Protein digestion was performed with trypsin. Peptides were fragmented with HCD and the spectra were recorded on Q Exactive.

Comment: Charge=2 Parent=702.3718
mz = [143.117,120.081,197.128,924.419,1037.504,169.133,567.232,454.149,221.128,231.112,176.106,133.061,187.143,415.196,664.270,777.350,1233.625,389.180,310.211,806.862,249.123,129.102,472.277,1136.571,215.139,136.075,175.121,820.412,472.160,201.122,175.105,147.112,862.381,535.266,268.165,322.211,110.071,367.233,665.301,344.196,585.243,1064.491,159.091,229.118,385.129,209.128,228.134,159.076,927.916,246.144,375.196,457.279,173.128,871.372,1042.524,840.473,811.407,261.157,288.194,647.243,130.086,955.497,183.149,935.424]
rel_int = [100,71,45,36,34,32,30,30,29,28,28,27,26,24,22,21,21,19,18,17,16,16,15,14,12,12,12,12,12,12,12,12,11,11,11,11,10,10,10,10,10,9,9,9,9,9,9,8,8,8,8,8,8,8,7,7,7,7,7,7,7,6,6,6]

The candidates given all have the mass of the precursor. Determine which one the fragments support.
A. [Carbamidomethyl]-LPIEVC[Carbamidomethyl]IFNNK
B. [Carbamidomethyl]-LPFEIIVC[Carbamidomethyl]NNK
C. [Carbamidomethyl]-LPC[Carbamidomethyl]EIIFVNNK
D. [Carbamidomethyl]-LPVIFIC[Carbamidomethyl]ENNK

It's D: [Carbamidomethyl]-LPVIFIC[Carbamidomethyl]ENNK.

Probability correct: 0.85
Annotation:
| m/z | ion |
|---|---|
| 120.081 | F immonium |
| 129.102 | y1-H2O+ |
| 130.086 | y1-NH3+ |
| 143.117 | a1+ |
| 147.112 | y1+ |
| 261.157 | y2+ |
| 268.165 | b2+ |
| 310.211 | int(PVI) |
| 367.233 | b3+ |
| 375.196 | y3+ |
| 389.180 | y6++ |
| 457.279 | int(PVIF) |
| 647.243 | y5-NH3+ |
| 664.270 | y5+ |
| 777.350 | y6+ |
| 924.419 | y7+ |
| 1037.504 | y8+ |
| 1136.571 | y9+ |
| 1233.625 | y10+ |